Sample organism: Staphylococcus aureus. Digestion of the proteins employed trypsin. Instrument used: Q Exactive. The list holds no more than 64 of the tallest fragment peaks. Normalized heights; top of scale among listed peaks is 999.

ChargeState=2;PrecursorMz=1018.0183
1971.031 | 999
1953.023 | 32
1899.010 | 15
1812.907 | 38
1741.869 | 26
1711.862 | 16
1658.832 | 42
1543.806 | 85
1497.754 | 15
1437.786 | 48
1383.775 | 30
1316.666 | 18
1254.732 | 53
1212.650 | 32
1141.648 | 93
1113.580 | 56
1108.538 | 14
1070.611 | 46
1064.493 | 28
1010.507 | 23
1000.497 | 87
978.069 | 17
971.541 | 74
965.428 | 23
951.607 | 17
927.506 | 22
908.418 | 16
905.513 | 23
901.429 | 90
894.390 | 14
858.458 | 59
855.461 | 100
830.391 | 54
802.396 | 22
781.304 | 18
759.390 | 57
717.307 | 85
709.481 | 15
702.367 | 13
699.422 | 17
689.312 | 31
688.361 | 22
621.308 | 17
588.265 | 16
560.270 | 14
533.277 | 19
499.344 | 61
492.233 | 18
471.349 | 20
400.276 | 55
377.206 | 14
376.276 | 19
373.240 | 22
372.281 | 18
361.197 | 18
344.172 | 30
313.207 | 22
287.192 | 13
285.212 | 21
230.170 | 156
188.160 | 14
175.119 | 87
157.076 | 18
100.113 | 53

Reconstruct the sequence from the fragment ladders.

Neutral precursor mass: 2034.022 Da, from m/z 1018.0183 at charge 2+.

The y series goes from the C-terminus, and its starting value is water plus a proton (19.018):
y1 175.119: +156.101 = R
y2 361.197: +186.078 = W
y? 702.367: +341.170 = a gap, not read here
y? 759.390: +57.023 = G
y? 858.458: +99.068 = V
y? 971.541: +113.083 = L/I
y? 1070.611: +99.070 = V
y? 1141.648: +71.037 = A
y? 1254.732: +113.084 = L/I
y? 1383.775: +129.043 = E
y? 1543.806: +160.031 = C(+57.02)
y? 1658.832: +115.026 = D
From the final y ion to the full peptide (MH+): 376.20 = M(+15.99) with the terminal +229.16

b ladder (N-terminus first), start = proton (1.007):
b1 377.206: +376.199 = M(+15.99) with the terminal +229.16
b2 492.233: +115.027 = D
b4 781.304: +289.071 = a gap, perhaps C(+57.02) + E
b5 894.390: +113.086 = L/I
b6 965.428: +71.038 = A
b7 1064.493: +99.065 = V

What the steps support is [+229.1629]-M[+15.9949]DC[+57.0215]ELAVLVG<gap 341.170>WR; they leave the rest open. I and L are not distinguished.

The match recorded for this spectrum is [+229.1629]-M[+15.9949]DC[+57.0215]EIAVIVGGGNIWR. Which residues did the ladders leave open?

341.170 Da is GGNI, whose residues add up to 341.170.
Calculated mass 2034.023 Da; observed 2034.022 Da.

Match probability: 0.99
Explained peaks: y1 = 175.119; intact tag = 230.170; y2-NH3 = 344.172; y2 = 361.197; b1 = 377.206; b2 = 492.233; b3-CH4SO = 588.265; y6 = 702.367; b4-CH4SO = 717.307; y7 = 759.390; b4 = 781.304; b5-CH4SO = 830.391; y8 = 858.458; b5 = 894.390; b6-CH4SO = 901.429; b6 = 965.428; y9 = 971.541; b7-CH4SO = 1000.497; b7 = 1064.493; y10 = 1070.611; b8-CH4SO = 1113.580; y11 = 1141.648; b9-CH4SO = 1212.650; y12 = 1254.732; y13 = 1383.775; b13-CH4SO = 1497.754; y14 = 1543.806; y15 = 1658.832